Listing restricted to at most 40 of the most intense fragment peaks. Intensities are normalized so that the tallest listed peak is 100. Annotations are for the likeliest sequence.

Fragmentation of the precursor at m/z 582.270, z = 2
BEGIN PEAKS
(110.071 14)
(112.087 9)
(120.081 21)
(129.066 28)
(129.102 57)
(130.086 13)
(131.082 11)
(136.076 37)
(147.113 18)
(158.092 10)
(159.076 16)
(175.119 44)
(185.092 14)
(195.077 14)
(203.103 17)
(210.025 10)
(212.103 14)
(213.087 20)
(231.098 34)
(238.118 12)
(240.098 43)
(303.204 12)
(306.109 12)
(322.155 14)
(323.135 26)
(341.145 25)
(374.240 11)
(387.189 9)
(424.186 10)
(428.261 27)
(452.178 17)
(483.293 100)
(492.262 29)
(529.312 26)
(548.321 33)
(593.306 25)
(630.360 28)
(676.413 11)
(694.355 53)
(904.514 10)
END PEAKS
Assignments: 694.355 = y6; 175.119 = y1; 240.098 = b2; 492.262 = y4; 630.360 = y6-64; 428.261 = y4-64; 529.312 = y5-64; 323.135 = b3-18; 341.145 = b3; 593.306 = y5; 452.178 = b4-18; 212.103 = a2; 322.155 = y2; 158.092 = y1-17; 112.087 = imm R-17
Best hit: (-17.03)-QQTETTGLM(+15.99)R
ID confidence: near certain
Chemical formula: C46H78N14O19S
Calculated monoisotopic mass: 1162.5288 Da
Matched intensity: 42%
Order taken from the database: Q1-Q2, G7-L8

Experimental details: The sample derives from Synechococcus elongatus PCC 7942 = FACHB-805. Experimental condition: strain: PCC 7942; material: cells; genotype: sucrose export strain (CscB-SPS); extract: streptavidin-enriched biotinylated proteins; comparison: RpaA-APEX2 bait versus parent strain without fusion. The peptides result from digestion with trypsin. Source instrument: Q Exactive. These are deconvoluted peaks, so an ion of higher charge, the precursor included, can appear at its 1+ m/z.